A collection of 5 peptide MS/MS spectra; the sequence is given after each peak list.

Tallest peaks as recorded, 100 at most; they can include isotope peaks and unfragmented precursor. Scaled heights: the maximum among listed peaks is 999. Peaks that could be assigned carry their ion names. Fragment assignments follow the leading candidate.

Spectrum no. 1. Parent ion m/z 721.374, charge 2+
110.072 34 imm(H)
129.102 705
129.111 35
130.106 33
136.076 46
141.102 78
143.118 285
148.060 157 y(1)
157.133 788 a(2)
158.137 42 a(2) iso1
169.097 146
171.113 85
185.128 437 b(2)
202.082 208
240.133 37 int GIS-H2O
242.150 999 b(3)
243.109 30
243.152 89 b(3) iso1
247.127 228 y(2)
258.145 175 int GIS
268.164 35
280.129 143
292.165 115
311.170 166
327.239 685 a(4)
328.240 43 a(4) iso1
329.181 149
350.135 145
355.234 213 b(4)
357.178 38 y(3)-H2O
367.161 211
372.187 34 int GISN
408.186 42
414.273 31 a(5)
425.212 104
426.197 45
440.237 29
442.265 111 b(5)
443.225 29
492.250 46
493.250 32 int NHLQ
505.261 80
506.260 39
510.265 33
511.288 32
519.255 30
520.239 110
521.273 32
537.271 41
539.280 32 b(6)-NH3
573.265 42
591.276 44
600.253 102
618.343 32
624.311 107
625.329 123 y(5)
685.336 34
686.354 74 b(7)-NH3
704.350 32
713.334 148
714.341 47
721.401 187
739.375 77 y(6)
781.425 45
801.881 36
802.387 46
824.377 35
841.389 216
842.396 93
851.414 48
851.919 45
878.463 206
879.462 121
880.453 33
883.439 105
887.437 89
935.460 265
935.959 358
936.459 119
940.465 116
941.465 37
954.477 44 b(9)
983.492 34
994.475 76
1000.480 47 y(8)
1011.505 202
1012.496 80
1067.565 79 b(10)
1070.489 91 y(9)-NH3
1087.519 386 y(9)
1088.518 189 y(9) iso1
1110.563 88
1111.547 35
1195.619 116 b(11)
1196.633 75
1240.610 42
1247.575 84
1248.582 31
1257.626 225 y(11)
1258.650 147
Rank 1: AIGISNFNHLQVE (confidence 0.99)
Modified residues: none; Theoretical neutral mass: 1440.7361 Da; Protein's organism: Homo sapiens

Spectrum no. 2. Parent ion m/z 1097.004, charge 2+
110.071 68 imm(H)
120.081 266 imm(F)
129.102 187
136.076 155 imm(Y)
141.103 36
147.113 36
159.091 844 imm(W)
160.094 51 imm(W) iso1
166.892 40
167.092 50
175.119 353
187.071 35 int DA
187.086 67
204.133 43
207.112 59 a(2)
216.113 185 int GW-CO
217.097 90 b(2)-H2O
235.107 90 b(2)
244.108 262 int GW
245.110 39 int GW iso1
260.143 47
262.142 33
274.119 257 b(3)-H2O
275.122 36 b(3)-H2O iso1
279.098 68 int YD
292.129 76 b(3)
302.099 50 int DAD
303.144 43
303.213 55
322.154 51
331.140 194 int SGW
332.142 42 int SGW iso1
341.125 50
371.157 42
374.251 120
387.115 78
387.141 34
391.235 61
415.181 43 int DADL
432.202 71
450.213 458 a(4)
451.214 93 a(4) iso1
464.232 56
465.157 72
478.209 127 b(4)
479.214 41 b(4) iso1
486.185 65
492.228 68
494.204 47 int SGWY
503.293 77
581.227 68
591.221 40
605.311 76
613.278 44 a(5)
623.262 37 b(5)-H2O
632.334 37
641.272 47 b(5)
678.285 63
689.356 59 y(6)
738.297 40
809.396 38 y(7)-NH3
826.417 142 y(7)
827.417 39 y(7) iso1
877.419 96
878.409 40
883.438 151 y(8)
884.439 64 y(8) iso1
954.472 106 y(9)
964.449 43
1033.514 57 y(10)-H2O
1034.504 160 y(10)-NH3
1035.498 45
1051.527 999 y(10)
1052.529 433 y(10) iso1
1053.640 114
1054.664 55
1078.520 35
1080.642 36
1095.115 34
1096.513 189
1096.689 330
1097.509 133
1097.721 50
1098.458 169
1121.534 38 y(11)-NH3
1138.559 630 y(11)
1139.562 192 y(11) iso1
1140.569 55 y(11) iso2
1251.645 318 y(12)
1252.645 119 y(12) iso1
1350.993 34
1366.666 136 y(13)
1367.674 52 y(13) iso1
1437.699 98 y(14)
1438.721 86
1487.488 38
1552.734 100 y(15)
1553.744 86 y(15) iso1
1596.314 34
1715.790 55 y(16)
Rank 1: FSGWYDADLSPAGHEEAKRG (confidence 0.99)
Modified residues: none; Theoretical neutral mass: 2191.9923 Da; Protein's organism: Homo sapiens

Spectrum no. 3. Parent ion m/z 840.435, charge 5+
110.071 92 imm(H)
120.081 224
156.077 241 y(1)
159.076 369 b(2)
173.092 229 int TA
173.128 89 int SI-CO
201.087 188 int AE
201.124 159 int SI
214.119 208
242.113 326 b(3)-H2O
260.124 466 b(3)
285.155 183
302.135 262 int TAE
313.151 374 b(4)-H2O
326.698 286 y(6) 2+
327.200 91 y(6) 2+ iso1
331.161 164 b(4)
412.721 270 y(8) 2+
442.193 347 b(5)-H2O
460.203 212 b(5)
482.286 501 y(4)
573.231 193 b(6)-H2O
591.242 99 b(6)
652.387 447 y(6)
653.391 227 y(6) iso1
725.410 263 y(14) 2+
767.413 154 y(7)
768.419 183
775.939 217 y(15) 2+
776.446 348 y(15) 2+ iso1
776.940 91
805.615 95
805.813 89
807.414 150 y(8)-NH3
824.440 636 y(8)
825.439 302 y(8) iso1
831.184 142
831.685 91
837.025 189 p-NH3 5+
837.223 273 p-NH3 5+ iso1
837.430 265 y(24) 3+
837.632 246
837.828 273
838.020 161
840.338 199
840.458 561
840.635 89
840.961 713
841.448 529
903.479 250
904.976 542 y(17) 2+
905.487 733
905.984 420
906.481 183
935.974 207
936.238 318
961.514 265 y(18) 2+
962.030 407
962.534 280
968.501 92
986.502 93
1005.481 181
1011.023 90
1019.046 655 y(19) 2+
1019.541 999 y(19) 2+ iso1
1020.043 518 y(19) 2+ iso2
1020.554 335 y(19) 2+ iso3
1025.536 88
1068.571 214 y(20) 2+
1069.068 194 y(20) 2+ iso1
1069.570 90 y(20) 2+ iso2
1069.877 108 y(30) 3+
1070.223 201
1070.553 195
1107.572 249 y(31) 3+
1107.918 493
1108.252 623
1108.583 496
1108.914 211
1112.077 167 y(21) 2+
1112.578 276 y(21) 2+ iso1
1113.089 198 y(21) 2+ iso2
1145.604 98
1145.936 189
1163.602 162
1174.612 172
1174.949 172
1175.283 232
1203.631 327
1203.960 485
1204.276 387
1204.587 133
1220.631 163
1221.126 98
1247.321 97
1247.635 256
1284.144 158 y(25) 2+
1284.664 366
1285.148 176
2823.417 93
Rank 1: TGTAEMSSILEERILGADTSVDLEETGRVLSIGDGIARVH (confidence 0.99)
Modified residues: none; Theoretical neutral mass: 4197.1223 Da; Protein's organism: Homo sapiens

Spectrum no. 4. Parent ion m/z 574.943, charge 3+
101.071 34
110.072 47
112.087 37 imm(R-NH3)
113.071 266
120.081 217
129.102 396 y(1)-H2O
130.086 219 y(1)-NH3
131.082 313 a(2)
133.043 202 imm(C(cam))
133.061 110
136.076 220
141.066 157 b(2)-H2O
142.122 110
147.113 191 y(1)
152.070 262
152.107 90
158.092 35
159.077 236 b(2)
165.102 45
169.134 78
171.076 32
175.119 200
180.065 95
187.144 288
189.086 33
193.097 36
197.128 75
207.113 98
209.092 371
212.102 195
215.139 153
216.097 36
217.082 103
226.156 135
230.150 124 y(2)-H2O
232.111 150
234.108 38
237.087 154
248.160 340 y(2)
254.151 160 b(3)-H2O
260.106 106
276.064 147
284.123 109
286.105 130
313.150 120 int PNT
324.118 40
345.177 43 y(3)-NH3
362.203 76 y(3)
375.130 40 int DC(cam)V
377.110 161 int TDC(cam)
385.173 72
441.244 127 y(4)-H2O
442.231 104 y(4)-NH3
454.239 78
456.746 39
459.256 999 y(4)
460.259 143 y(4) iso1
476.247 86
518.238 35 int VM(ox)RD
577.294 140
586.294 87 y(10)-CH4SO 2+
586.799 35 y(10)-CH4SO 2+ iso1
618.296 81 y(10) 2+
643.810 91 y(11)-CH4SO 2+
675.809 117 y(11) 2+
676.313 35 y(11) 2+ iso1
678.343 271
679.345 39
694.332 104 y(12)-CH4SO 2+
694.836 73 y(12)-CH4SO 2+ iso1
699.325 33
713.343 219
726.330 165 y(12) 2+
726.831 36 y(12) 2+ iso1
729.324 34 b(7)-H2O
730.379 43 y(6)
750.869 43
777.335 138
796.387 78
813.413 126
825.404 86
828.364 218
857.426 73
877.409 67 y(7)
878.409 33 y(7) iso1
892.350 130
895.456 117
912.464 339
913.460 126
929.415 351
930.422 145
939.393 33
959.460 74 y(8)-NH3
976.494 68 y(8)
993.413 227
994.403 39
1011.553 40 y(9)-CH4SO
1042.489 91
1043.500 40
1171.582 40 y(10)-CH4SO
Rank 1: GTLTDC(cam)VVM(ox)RDPNTK (confidence 0.99)
Modified residues: carbamidomethylation on C6 and oxidation on M9; Theoretical neutral mass: 1721.8077 Da

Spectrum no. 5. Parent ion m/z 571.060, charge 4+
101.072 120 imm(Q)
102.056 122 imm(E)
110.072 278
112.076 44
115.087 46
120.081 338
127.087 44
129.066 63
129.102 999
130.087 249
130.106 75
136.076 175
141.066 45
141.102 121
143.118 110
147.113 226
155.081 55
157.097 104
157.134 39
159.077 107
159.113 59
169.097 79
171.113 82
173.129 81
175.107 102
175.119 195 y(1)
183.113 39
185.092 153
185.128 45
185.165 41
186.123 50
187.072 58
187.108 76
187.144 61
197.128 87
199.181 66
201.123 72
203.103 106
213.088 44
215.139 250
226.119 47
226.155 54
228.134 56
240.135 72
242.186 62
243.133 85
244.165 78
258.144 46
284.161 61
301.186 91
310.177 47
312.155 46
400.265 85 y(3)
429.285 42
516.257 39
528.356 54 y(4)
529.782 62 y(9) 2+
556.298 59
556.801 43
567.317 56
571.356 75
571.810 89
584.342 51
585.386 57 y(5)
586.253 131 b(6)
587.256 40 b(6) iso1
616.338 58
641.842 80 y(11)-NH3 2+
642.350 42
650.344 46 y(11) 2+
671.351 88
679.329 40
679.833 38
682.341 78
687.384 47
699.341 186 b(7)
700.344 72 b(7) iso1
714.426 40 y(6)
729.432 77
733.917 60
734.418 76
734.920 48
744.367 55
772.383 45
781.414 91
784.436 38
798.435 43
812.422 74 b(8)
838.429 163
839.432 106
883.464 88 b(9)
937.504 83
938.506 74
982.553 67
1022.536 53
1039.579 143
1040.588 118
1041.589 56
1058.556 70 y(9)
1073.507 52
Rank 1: RDAGEGLLAVQITDQEGKPKR (confidence 0.90)
Modified residues: none; Theoretical neutral mass: 2280.2186 Da; Protein's organism: Homo sapiens

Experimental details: Sample origin: Homo sapiens. Fragmentation = HCD.